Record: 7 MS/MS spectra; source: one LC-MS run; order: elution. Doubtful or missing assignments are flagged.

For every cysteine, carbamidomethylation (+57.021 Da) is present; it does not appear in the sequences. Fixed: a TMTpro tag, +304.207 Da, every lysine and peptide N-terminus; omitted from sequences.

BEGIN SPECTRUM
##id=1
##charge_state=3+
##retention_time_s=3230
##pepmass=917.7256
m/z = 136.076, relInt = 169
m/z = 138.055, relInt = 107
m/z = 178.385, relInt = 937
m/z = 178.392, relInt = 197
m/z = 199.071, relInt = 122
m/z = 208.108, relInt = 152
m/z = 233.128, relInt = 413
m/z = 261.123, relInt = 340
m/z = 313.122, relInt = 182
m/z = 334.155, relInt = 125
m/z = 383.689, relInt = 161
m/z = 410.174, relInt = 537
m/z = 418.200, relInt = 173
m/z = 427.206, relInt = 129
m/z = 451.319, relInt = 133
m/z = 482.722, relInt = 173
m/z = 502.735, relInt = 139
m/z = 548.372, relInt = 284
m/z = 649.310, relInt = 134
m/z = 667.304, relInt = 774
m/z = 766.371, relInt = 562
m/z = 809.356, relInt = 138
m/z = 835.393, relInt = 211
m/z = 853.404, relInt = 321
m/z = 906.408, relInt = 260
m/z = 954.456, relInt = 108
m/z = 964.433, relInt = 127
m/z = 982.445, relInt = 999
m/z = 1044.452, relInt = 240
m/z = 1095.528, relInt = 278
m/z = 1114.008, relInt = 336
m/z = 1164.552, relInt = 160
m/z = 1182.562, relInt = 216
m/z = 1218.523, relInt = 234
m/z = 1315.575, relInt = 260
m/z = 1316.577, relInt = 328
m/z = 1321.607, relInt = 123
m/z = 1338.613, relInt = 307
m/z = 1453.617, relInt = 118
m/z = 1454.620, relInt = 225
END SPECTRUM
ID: CSDVSELSSS(+79.97)PPGPYHQEPYM [high] / CSDVSELSS(+79.97)SPPGPYHQEPYM [very low]
The peaks do not settle the modification site.
Monoisotopic mass: 2750.1566 Da | Protein match: 5'-AMP-activated protein kinase subunit beta-1 (Prkab1, Q9R078) | Location: 173-193 | Protein's organism: Mus musculus
Annotated peaks (best match):
- 313.122: y2
- 410.174: y3
- 1218.523: y10
- 1315.575: y11
- 667.304: b3
- 766.371: b4
- 853.404: b5
- 982.445: b6
- 1095.528: b7
- 1182.562: b8
- 835.393: b5-H2O
- 964.433: b6-H2O
- 1164.552: b8-H2O
- 1338.613: b10-H3PO4
- 954.456: a6
- 233.128: int. PY-CO
- 261.123: int. PY
- 649.310: int. PPGPYH
- 136.076: Y immonium
- 1316.577: y11 isotope

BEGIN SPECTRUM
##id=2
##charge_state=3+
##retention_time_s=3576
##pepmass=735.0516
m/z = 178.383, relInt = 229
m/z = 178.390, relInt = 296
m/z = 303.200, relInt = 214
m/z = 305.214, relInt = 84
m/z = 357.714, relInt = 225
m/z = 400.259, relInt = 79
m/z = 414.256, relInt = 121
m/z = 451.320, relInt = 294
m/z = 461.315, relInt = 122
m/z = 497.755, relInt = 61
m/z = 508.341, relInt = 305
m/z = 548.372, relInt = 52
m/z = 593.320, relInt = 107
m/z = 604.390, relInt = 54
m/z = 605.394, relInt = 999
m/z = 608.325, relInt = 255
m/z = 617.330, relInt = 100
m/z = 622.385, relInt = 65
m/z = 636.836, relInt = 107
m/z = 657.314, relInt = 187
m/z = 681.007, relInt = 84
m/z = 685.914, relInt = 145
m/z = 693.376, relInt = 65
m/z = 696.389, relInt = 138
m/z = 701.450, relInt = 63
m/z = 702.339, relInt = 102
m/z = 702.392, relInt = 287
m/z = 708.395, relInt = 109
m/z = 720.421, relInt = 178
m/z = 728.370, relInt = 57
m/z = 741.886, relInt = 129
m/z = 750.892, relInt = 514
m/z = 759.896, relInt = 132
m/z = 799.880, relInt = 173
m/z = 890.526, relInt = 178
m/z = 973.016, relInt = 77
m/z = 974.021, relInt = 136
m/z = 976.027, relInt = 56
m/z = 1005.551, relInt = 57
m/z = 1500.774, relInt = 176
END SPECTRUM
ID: RPSS(+79.97)ISWDGLDPGK [moderate] / RPS(+79.97)SISWDGLDPGK [very low]
The peaks do not settle the modification site.
Protein match: Phosphatidylethanolamine-binding protein 1 (Pebp1, P70296) | Location: 49-62 | Protein's organism: Mus musculus
Annotated peaks (best match):
- 451.320: y1
- 508.341: y2
- 605.394: y3
- 303.200: y3++
- 720.421: y4
- 890.526: y6
- 1005.551: y7
- 461.315: b1
- 657.314: b8++
- 799.880: b11++
- 357.714: b4-H3PO4++
- 414.256: b5-H3PO4++
- 497.755: b6-H2O++
- 608.325: b8-H3PO4++
- 636.836: b9-H3PO4++
- 693.376: b10-H3PO4++
- 1500.774: b11-H3PO4
- 750.892: b11-H3PO4++
- 702.392: p-H3PO4+++
- 305.214: intact tag

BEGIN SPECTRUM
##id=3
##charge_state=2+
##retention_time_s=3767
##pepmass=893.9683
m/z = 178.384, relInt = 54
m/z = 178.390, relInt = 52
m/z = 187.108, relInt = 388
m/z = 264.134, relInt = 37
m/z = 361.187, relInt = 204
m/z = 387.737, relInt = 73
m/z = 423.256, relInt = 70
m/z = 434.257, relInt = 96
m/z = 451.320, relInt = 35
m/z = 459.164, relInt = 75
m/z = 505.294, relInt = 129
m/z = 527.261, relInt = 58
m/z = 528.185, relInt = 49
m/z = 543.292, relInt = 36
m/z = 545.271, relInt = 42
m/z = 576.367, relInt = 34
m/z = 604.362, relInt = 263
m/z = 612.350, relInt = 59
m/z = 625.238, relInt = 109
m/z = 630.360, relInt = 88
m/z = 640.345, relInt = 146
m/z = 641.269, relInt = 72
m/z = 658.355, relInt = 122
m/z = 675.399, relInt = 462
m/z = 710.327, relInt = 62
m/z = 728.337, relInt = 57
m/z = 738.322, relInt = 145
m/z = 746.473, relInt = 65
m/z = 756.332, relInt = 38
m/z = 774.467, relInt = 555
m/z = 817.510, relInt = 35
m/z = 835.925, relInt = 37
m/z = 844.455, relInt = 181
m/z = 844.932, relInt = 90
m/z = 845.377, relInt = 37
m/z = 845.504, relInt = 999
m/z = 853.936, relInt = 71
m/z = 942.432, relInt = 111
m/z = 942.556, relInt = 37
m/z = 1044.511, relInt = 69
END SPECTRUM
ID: EAVAVAPPPS(+79.97)PSLPA [low] / EAVAVAPPPSPS(+79.97)LPA [low]
The peaks do not settle the modification site.
Protein match: Low-density lipoprotein receptor-related protein 2 (Lrp2, A2ARV4) | Location: 4615-4629 | Protein's organism: Mus musculus
Annotated peaks (best match):
- 187.108: y2
- 845.377: y8
- 942.432: y9
- 434.257: b1
- 505.294: b2
- 604.362: b3
- 675.399: b4
- 774.467: b5
- 845.504: b6
- 942.556: b7
- 844.455: y9-H3PO4
- 576.367: a3
- 746.473: a5
- 817.510: a6
- 459.164: int. PPPS(+79.97)

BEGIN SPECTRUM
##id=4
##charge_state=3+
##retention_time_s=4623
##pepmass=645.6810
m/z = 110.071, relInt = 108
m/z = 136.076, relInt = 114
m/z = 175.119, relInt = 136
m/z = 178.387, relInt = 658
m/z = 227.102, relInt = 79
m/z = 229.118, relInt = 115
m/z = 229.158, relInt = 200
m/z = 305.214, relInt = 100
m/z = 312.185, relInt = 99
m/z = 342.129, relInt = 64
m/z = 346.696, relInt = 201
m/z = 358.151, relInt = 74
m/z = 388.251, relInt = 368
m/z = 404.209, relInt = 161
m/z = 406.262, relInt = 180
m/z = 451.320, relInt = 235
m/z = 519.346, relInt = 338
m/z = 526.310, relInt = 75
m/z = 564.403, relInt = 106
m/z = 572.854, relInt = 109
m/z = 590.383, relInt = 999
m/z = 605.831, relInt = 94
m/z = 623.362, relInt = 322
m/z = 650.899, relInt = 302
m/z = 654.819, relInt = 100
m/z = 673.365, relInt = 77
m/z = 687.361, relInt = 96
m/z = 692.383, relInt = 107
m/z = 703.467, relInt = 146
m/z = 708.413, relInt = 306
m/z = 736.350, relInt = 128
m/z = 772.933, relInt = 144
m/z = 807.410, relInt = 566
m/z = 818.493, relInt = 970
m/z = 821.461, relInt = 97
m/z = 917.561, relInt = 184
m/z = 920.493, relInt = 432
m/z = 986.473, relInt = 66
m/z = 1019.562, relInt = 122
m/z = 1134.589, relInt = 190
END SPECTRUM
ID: TLAIDVLDS(+79.97)PHTIR [very high]
Monoisotopic mass: 1934.0199 Da | Protein match: Tyrosine 3-monooxygenase (Th, P24529) | Location: 464-477 | Protein's organism: Mus musculus
Annotated peaks:
- 175.119: y1
- 526.310: y4
- 623.362: y5
- 312.185: y5++
- 406.262: b1
- 519.346: b2
- 590.383: b3
- 703.467: b4
- 818.493: b5
- 917.561: b6
- 692.383: y6-H3PO4
- 346.696: y6-H3PO4++
- 807.410: y7-H3PO4
- 404.209: y7-H3PO4++
- 920.493: y8-H3PO4
- 1019.562: y9-H3PO4
- 1134.589: y10-H3PO4
- 229.118: int. ID
- 110.071: H immonium
- 305.214: intact tag

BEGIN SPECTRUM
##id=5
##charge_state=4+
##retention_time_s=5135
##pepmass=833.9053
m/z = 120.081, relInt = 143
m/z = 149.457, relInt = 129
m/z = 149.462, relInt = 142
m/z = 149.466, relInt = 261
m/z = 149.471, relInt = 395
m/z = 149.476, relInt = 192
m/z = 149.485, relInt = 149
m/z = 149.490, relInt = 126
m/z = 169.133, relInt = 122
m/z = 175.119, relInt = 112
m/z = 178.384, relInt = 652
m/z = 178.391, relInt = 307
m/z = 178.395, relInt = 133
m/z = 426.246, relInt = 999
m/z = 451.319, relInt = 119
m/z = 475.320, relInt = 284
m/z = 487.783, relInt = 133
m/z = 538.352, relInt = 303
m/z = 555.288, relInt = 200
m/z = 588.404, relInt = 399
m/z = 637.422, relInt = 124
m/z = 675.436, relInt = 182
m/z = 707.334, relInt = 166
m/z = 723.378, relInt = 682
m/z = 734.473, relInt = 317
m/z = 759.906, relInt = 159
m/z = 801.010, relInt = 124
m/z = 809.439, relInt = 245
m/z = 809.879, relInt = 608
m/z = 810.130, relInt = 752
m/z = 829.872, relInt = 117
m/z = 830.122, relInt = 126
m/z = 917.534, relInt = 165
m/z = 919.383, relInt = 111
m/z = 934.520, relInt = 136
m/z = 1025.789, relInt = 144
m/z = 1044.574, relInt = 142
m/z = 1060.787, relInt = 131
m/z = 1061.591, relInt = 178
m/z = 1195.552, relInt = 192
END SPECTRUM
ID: GLLSQNGSFGPSPVSGGECS(+79.97)PPLPAEPPGR [low] / GLLSQNGSFGPS(+79.97)PVSGGECSPPLPAEPPGR [low] / GLLSQNGSFGPSPVS(+79.97)GGECSPPLPAEPPGR [very low]
The peaks do not settle the modification site.
Protein match: Transport and Golgi organization protein 1 homolog (Mia3, Q8BI84) | Location: 1686-1715 | Protein's organism: Mus musculus
Annotated peaks (best match):
- 175.119: y1
- 426.246: y4
- 555.288: y5
- 723.378: y7
- 475.320: b2
- 588.404: b3
- 675.436: b4
- 917.534: b6
- 1061.591: b8
- 1044.574: b8-NH3
- 120.081: F immonium

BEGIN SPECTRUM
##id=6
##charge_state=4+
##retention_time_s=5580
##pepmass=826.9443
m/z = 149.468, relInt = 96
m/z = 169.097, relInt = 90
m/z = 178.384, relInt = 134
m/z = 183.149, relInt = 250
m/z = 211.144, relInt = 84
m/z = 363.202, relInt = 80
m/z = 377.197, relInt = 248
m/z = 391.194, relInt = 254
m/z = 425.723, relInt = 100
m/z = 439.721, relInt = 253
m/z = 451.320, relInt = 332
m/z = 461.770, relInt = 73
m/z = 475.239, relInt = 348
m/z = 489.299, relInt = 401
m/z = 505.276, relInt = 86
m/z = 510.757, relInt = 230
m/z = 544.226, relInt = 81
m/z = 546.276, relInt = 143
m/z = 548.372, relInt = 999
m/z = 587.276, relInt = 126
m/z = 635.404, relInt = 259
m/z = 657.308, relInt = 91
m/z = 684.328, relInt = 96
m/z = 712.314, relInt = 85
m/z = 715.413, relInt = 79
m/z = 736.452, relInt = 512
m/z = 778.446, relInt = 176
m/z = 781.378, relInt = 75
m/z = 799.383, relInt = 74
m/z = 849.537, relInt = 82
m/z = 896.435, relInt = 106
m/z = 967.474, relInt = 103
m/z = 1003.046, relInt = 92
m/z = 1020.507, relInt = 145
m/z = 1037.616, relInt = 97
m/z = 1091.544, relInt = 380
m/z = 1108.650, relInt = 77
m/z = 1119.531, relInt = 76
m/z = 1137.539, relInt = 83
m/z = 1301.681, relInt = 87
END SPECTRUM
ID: TT(+79.97)PPPAAAPIPAPSTEELAASTITSPK [high] / T(+79.97)TPPPAAAPIPAPSTEELAASTITSPK [very low]
The peaks do not settle the modification site.
Monoisotopic mass: 3303.7500 Da | Protein match: AP-3 complex subunit delta-1 (Ap3d1, O54774) | Location: 869-895 | Protein's organism: Mus musculus
Annotated peaks (best match):
- 451.320: y1
- 548.372: y2
- 635.404: y3
- 736.452: y4
- 849.537: y5
- 1037.616: y7
- 1108.650: y8
- 587.276: b2
- 684.328: b3
- 781.378: b4
- 1020.507: b7
- 1091.544: b8
- 1301.681: b10
- 489.299: b2-H3PO4
- 169.097: int. PA
- 183.149: int. PI-CO
- 211.144: int. PI
- 363.202: int. PPPA
- 505.276: int. PPPAAA
- 544.226: int. PSTEE
- 657.308: int. PSTEEL

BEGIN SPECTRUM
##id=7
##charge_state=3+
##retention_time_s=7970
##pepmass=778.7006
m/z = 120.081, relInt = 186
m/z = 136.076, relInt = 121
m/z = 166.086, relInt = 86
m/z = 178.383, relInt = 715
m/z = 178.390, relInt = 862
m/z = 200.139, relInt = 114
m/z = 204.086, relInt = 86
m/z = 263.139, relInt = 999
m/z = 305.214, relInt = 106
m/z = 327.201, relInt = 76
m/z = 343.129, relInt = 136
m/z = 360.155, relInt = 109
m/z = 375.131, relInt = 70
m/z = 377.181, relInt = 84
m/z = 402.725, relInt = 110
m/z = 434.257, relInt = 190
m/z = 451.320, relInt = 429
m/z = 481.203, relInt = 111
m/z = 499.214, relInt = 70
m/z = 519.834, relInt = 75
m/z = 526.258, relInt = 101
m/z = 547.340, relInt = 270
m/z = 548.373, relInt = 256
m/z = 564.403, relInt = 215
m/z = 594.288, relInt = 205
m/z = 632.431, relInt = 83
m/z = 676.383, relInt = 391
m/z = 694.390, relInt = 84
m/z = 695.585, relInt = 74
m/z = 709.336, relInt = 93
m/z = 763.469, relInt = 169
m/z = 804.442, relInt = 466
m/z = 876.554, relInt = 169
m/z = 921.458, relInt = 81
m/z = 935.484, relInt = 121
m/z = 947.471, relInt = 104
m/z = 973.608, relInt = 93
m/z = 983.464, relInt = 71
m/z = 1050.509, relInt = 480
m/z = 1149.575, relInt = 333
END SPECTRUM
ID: ELEQMDVSS(+79.97)EVNIVNPF [low] / ELEQMDVS(+79.97)SEVNIVNPF [low]
The peaks do not settle the modification site.
Protein match: Excitatory amino acid transporter 3 (Slc1a1, P51906) | Location: 468-484 | Protein's organism: Mus musculus
Annotated peaks (best match):
- 166.086: y1
- 263.139: y2
- 377.181: y3
- 434.257: b1
- 547.340: b2
- 676.383: b3
- 804.442: b4
- 935.484: b5
- 1050.509: b6
- 1149.575: b7
- 360.155: y3-NH3
- 327.201: int. VNI
- 375.131: int. QMD
- 120.081: F immonium
- 305.214: intact tag

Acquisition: Organism(s): Mus musculus. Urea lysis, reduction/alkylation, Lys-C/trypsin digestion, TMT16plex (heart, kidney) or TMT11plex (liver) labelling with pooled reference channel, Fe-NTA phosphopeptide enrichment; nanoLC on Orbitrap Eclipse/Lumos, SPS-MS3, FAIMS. Sample details: strain: Collaborative Cross strains (mixed in multiplex); material: kidney; treatment: fasted 6 hours; extract: Fe-NTA phosphopeptide enrichment; multiplexed samples: male and female mice of 58 Collaborative Cross strains plus pooled reference. The proteins had been digested by trypsin. Fragmentation used: HCD.